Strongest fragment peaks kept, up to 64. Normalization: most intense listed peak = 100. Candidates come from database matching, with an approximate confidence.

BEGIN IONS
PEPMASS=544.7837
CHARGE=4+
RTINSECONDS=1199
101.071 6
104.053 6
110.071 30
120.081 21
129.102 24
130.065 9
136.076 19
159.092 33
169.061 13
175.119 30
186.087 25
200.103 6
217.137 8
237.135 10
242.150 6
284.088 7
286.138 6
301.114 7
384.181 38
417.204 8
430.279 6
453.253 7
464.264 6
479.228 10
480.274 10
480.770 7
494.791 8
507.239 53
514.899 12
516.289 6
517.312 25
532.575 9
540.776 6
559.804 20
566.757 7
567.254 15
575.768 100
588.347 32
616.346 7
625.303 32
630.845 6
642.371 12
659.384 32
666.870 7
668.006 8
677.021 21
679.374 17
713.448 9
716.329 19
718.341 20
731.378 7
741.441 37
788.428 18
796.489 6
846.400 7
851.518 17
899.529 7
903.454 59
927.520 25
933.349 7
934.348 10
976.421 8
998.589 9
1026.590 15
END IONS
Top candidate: FGLRPAVWVHGQAC(pam)RHDR
Assignment confidence: 35%
Fragment assignments:
Q immonium 101.071
H immonium 110.071
F immonium 120.081
W immonium 159.092
y1 175.119
internal GQ 186.087
internal QA 200.103
internal VH 237.135
y9 3+ 384.181
y10 3+ 417.204
b8 2+ 464.264
y11 3+ 479.228
y8 2+ 507.239
y9-NH3 2+ 567.254
y9 2+ 575.768
y10 2+ 625.303
b6 642.371
b17 3+ 668.006
y17 3+ 677.021
a7 713.448
y11 2+ 718.341
b7 741.441
a8 899.529
b8 927.520
a9 998.589
b9 1026.590

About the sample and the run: Sample organism: Akkermansia muciniphila ATCC BAA-835. Sample conditions: strain: MucT (ATCC BAA-835); material: cells; medium: basal medium; treatment: vehicle control; time: 12 h. Proteins were subjected to digestion with trypsin. Spectra were recorded on Orbitrap Exploris 480 using HCD fragmentation.